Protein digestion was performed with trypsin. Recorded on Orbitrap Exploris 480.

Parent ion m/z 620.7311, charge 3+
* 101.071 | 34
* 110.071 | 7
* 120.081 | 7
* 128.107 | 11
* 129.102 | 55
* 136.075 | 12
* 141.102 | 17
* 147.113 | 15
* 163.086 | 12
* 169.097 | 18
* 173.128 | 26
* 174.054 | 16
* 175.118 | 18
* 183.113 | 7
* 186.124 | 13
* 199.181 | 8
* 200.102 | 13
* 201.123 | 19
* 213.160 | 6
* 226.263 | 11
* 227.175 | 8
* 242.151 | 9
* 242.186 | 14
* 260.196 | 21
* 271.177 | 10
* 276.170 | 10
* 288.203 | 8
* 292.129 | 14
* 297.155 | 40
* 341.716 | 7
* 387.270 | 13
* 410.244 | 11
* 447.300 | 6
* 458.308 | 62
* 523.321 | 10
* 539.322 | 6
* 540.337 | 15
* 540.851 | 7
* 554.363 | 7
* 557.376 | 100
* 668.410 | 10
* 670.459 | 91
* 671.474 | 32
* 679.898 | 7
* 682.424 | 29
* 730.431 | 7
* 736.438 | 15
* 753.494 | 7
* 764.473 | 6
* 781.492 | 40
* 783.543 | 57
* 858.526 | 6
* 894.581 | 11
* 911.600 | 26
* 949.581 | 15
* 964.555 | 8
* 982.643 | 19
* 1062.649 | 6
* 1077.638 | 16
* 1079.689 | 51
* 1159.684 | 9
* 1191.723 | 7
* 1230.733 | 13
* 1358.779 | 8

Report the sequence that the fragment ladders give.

Precursor m/z = 620.7311, charge = 3+, neutral mass = 1859.171 Da.

The y series is read from the C-terminus and starts from water plus a proton (19.018):
y1 175.118: +156.100 = R
y2 288.203: +113.085 = L/I
y3 387.270: +99.067 = V
y4 458.308: +71.038 = A
y5 557.376: +99.068 = V
y6 670.459: +113.083 = L/I
y7 783.543: +113.084 = L/I
y8 911.600: +128.057 = Q
y9 982.643: +71.043 = A
y10 1079.689: +97.046 = P
MH+ - last y ion: 780.49 = a gap, not read here

From the N-terminus, the b series, with one proton (1.007) as its origin:
b2 242.186: +241.179 = a gap consistent with K + L/I
b 554.363: +312.177 = a gap, not read here
b 682.424: +128.061 = Q
b 781.492: +99.068 = V
b 949.581: +168.089 = a gap consistent with A + P
b 1077.638: +128.057 = Q

Result: <gap 241.179><gap 312.177>QVPAQLLVAVLR, incomplete where a mass is shown. Read L as L or I.

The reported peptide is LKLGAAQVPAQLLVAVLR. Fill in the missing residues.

241.179: LK, 241.179 by calculation
312.177: LGAA, 312.180 by calculation
The peptide's calculated mass is 1859.172 Da.

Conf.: 99%
Ions assigned: [(101.071, "Q immonium"), (141.102, "int. PA-CO"), (169.097, "int. PA"), (175.118, "y1"), (199.181, "int. LL-CO"), (200.102, "int. AQ"), (213.160, "int. LV"), (227.175, "int. LL"), (242.151, "int. QL"), (242.186, "b2"), (271.177, "y2-NH3"), (288.203, "y2"), (297.155, "int. PAQ"), (341.716, "b7²⁺"), (387.270, "y3"), (458.308, "y4"), (523.321, "int. PAQLL"), (539.322, "b11²⁺"), (540.337, "y16³⁺"), (554.363, "b6"), (557.376, "y5"), (670.459, "y6"), (682.424, "b7"), (753.494, "a8"), (781.492, "b8"), (783.543, "y7"), (894.581, "y8-NH3"), (911.600, "y8"), (949.581, "b10"), (982.643, "y9"), (1077.638, "b11"), (1079.689, "y10")]
Probably co-isolated: VTWIQASTLKELLDLK, charge 3, m/z 620.03; its peaks: y1 147.113, b2 201.123, y2 260.196, y6 730.431, y7 858.526, y10 1159.684, y11 1230.733, y12 1358.779